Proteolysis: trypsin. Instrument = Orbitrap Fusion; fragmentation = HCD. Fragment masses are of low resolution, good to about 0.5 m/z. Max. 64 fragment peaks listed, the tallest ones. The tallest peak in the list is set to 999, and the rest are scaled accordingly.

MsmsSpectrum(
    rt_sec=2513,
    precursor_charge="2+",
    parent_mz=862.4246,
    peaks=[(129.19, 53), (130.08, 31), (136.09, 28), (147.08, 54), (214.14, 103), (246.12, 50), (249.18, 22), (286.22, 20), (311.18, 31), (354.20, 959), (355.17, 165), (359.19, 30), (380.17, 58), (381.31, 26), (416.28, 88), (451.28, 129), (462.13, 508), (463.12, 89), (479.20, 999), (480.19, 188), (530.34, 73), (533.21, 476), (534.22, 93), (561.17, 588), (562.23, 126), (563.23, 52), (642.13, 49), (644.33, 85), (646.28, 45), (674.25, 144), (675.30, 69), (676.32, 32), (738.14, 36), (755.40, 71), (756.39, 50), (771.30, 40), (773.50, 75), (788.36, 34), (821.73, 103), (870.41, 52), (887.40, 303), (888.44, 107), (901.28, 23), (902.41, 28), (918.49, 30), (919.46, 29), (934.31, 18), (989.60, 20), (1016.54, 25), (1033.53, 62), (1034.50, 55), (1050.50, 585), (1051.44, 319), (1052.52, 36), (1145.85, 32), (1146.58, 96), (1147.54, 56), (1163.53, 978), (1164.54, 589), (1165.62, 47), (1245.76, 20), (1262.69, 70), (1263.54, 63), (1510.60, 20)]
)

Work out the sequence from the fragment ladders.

For precursor m/z 862.4246 and charge 2+: neutral mass 1722.835 Da.

y series, read from the C-terminus, starting from water plus a proton (19.018):
y1 147.08: +128.06 = K/Q
y2 246.12: +99.04 = V
y3 359.19: +113.07 = L/I
y4 416.28: +57.09 = G
y5 530.34: +114.06 = N
y6 644.33: +113.99 = N
y7 773.50: +129.17 = E
y8 887.40: +113.90 = N
y9 1050.50: +163.10 = Y
y10 1163.53: +113.03 = L/I
y11 1262.69: +99.16 = V
y13 1510.60: +247.91 = perhaps F + T, or M(+15.99) + T (order unknown)
Remaining mass between the last y ion and MH+: 213.24 = perhaps G + R, or N + V (order unknown)

The b series goes from the N-terminus, and its starting value is a proton (1.007):
b2 214.14: +213.13 = perhaps G + R, or N + V (order unknown)
b3 311.18: +97.04 = P
b ion 462.13: +150.95 = an unread stretch
b ion 561.17: +99.04 = V
b ion 674.25: +113.08 = L/I

That gives {213.13}P{150.95}VLYNENNGLV(K/Q); these steps do not settle the rest. Each L may be isoleucine.

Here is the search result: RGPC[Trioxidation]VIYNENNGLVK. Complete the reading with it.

- RG: calculated 213.123, observed 213.13
- C[Trioxidation]: calculated 150.994, observed 150.95
Whole peptide: calculated 1722.836 Da, measured 1722.835.

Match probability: 90%
Ion assignments: 136.09 imm(Y) | 147.08 y1 | 214.14 b2 | 246.12 y2 | 311.18 b3 | 359.19 y3 | 416.28 y4 | 462.13 b4 | 463.12 b4 13C | 530.34 y5 | 533.21 a5 | 561.17 b5 | 562.23 b5 13C | 644.33 y6 | 646.28 a6 | 674.25 b6 | 675.30 b6 13C | 755.40 y7-H2O | 773.50 y7 | 870.41 y8-NH3 | 887.40 y8 | 888.44 y8 13C | 934.31 b8-NH3 | 1033.53 y9-NH3 | 1050.50 y9 | 1051.44 y9 13C | 1146.58 y10-NH3 | 1147.54 y10-NH3 13C | 1163.53 y10 | 1164.54 y10 13C | 1262.69 y11 | 1263.54 y11 13C | 1510.60 y13